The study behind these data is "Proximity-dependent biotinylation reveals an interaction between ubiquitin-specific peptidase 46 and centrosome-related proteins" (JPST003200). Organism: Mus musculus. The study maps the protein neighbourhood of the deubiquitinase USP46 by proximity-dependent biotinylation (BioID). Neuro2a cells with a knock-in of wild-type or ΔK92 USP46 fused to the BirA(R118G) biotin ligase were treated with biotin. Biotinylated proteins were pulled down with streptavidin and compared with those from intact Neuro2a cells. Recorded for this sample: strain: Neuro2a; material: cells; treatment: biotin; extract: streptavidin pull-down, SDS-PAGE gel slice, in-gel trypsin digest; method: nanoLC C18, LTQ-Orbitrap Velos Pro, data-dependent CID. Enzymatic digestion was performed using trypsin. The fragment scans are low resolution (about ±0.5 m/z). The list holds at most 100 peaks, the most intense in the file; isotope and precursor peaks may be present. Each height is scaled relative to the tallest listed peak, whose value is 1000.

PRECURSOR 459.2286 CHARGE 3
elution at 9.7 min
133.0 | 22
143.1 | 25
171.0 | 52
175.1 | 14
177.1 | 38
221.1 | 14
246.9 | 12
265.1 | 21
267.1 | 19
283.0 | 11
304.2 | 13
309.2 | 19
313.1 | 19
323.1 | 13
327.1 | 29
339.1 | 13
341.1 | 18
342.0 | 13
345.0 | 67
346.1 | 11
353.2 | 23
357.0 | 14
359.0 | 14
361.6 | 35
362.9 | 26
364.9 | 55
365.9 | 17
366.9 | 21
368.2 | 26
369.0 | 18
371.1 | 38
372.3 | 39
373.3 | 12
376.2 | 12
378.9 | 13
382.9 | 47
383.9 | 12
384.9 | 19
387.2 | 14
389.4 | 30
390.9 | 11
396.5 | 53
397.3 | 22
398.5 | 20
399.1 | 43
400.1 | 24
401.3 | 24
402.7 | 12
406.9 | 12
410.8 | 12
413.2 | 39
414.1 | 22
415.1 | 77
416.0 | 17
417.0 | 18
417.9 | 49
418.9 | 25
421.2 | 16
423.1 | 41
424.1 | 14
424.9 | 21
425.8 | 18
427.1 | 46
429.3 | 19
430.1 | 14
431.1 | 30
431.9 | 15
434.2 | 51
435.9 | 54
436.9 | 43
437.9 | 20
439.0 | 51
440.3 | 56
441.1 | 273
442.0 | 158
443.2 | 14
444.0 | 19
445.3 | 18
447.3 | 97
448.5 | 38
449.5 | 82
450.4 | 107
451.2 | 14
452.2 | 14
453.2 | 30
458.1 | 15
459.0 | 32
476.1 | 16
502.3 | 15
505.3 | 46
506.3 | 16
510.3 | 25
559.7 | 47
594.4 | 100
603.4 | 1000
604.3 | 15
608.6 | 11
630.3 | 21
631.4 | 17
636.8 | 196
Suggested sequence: GLSVHMDMASVTK, 0.98
Elemental formula: C57H98N16O19S2 | Protein: Segment polarity protein dishevelled homolog DVL-2 (Dvl2, Q60838) | Location: 416-428 | Taxon: Mus musculus | Stretches of unproven order: G1-L2, S3-M8, S10-K13
Explained peaks: a2 = 143.1, b2 = 171.0, y4 = 434.2, y5 = 505.3, y5 13C = 506.3, y11-H2O^2+ = 594.4, y11^2+ = 603.4